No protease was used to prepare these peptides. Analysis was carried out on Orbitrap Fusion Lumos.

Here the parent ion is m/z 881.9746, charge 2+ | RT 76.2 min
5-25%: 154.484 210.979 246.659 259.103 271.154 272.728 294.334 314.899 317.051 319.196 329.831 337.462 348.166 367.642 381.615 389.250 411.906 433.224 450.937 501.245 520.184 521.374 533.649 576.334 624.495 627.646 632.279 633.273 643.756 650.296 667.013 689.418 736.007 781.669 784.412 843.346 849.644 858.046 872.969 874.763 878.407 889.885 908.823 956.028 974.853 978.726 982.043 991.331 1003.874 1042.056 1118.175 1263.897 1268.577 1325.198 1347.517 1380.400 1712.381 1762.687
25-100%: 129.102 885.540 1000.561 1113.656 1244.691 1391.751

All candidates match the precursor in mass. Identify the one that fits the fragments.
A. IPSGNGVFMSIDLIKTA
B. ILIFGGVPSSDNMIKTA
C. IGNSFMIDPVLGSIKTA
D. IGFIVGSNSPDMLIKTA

Best fit: C
For the b and y ions, the match counts are 1 for A, 1 for B, 10 for C and 1 for D.

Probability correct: 0.99
Explained peaks: 259.103 is internal-GNS, 319.196 is y3, 501.245 is b5-H2O, 576.334 is y6, 632.279 is b6-H2O, 633.273 is b6-NH3, 650.296 is b6, 689.418 is y7, 872.969 is parent-H2O++, 878.407 is b8, 885.540 is y9, 1000.561 is y10, 1113.656 is y11, 1244.691 is y12, 1391.751 is y13